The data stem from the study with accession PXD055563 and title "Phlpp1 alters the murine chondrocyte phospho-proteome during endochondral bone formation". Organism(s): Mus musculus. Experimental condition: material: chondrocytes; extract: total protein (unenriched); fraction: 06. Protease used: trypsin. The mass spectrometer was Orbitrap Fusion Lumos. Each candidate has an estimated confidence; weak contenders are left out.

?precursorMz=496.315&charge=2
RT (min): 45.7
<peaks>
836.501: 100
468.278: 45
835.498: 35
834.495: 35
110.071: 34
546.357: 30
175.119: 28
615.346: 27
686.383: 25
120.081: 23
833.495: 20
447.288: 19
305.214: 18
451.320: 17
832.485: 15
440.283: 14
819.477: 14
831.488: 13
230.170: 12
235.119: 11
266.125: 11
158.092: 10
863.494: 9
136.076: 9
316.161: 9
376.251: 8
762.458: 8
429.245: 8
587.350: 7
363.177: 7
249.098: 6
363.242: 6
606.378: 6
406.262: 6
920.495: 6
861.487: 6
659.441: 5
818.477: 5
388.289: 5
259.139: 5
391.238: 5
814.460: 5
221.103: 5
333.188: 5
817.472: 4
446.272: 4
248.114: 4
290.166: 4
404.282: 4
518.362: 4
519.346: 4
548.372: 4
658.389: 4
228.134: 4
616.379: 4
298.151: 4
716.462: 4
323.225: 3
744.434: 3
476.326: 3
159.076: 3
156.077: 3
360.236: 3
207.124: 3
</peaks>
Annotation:
y1 +R 175.12
y3 +GT 333.19
y4 +I 446.27
y6 +AV 616.38
b1 +(+304.21)-A 376.25
b2 +A 447.29
b3 +V 546.36
b4 +I 659.44
b5 +G 716.46
y1-17 158.09
y2-17 259.14
y3-17 316.16
y4-17 429.25
a3 518.36
whole tag 305.21
Best match: (+304.21)-AAVIGTR - 99%
Modifications: a TMTpro tag on the N-terminus
Molecular formula: C37[13C]7H79N11[15N]2O12
Intensity explained: 21%
Bonds covered: 6 of 6
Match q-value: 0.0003
From protein: Protein kish-B (Tmem167b, Q80X45)
Protein positions: 48-54
Species: Mus musculus
Neutral mass: 990.615 Da
Order taken from the database: none